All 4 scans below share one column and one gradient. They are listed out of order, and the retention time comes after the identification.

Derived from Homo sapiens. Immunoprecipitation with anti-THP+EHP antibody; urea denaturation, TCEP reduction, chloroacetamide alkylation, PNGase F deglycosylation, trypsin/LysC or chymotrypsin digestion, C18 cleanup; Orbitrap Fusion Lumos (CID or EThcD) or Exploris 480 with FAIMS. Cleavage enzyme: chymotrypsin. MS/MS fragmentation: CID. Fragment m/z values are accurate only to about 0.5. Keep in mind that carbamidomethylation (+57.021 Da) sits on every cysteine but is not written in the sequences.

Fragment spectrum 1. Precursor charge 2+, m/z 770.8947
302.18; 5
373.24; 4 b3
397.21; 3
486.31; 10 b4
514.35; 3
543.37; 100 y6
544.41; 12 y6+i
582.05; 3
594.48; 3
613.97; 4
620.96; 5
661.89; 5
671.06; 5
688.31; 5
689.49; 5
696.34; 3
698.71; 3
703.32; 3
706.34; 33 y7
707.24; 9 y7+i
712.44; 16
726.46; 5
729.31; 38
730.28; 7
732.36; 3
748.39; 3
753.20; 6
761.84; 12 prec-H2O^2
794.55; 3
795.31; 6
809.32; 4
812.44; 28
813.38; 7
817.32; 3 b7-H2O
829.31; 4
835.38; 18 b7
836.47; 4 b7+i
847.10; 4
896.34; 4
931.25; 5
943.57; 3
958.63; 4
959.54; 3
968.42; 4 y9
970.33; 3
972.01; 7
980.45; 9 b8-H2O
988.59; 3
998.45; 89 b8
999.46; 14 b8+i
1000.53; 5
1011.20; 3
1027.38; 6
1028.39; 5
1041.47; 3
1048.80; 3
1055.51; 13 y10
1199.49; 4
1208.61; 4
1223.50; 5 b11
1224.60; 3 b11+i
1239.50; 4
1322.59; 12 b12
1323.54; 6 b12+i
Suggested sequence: VCLISDFYPGAVTV - fairly high
Eluted at 143.8 min

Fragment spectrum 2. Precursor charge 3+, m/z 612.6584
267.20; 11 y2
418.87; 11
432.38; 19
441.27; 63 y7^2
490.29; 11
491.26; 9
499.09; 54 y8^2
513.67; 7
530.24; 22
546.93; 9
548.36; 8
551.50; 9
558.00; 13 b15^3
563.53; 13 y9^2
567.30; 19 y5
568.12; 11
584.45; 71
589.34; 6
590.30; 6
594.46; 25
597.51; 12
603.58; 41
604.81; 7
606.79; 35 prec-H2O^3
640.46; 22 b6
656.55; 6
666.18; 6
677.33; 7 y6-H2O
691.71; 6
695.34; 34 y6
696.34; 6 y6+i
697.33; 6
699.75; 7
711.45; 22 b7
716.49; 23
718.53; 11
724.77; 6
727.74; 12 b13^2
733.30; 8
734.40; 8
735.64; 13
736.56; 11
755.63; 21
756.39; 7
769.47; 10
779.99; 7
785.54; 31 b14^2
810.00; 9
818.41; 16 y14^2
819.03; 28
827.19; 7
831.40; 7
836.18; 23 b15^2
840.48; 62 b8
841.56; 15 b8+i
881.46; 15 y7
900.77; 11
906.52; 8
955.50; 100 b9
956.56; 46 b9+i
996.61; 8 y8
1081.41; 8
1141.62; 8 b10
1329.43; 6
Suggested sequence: SILRVAAEDWKKGDTF - high
Eluted at 62.4 min

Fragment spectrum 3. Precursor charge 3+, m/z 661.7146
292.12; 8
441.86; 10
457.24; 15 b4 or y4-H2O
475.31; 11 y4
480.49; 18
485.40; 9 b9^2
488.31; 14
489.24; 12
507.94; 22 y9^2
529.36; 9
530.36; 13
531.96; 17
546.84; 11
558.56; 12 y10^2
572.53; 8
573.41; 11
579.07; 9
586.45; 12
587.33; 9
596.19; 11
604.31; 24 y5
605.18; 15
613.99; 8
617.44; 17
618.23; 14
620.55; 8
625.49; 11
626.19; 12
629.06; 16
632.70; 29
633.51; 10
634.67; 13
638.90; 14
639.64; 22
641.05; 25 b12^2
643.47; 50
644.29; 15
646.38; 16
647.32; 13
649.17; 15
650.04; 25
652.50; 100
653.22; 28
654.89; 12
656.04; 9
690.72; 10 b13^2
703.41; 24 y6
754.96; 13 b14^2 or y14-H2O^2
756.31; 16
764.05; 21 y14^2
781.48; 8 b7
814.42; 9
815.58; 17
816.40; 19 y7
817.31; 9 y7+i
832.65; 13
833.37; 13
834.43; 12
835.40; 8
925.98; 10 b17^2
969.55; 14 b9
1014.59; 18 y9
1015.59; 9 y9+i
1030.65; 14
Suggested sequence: TKKVPQVSTPTLVEVSRN - high
Eluted at 35.6 min

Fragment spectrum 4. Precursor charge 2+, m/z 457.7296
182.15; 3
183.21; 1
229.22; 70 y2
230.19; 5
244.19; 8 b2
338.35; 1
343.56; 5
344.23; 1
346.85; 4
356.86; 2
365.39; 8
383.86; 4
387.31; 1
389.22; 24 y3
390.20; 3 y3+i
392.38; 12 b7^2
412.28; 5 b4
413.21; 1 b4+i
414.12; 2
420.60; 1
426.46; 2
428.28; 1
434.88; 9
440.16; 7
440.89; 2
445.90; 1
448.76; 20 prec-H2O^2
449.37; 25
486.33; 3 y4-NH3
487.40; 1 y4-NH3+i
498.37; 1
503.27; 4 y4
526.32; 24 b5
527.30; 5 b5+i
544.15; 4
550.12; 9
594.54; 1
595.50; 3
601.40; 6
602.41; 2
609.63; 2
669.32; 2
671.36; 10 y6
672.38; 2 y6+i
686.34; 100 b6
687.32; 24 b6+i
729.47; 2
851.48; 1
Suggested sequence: RSPANCPL - high
Eluted at 8.8 min